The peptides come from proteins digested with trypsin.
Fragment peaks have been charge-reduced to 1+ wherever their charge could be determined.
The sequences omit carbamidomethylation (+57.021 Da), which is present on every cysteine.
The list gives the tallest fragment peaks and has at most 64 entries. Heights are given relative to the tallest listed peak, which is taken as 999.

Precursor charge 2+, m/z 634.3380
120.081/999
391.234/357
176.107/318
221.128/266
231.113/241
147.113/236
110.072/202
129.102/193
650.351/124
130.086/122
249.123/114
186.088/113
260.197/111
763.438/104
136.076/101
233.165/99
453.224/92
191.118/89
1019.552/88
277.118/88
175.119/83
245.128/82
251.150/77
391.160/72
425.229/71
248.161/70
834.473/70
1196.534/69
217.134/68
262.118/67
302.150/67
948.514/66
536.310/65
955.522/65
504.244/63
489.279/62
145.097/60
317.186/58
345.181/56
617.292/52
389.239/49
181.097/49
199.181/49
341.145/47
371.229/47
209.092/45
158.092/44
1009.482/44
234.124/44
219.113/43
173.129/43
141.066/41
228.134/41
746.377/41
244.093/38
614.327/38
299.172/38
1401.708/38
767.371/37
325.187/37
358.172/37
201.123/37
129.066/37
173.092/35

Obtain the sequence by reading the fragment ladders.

The neutral mass of the precursor (m/z 634.3380, 2+) is 1266.661 Da.

Reading the y ions from the C-terminus, with water plus a proton (19.018) as the start:
y1 147.113: +128.095 = K
y2 260.197: +113.084 = L/I
y3 389.239: +129.042 = E
y4 536.310: +147.071 = F
y5 650.351: +114.041 = N
y6 763.438: +113.087 = L/I
y7 834.473: +71.035 = A
y8 948.514: +114.041 = N
y9 1019.552: +71.038 = A
From the end of the y ladder to the whole peptide (MH+): 248.12 = a gap that may be F + T (this step gives no order)

That gives (248.12 Da)ANALNFELK; these steps do not settle the rest. Any L could be I.

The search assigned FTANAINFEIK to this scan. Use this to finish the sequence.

Gap 248.12 -> FT (248.116)
Its calculated mass is 1266.661 Da, and the precursor gives 1266.661.

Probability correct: 0.99
Peak annotations:
* 120.081 = imm F
* 129.102 = y1-H2O
* 130.086 = y1-NH3
* 145.097 = int TA-CO
* 147.113 = y1
* 158.092 = int AN-CO
* 173.092 = int TA
* 186.088 = int AN
* 221.128 = a2
* 228.134 = int IN
* 231.113 = b2-H2O
* 234.124 = int NF-CO
* 249.123 = b2
* 260.197 = y2
* 262.118 = int NF
* 277.118 = int FE
* 299.172 = int NAI
* 302.150 = b3-H2O
* 358.172 = int TANA
* 371.229 = y3-H2O
* 389.239 = y3
* 391.160 = int NFE
* 504.244 = int INFE
* 536.310 = y4
* 650.351 = y5
* 763.438 = y6
* 834.473 = y7
* 948.514 = y8
* 1019.552 = y9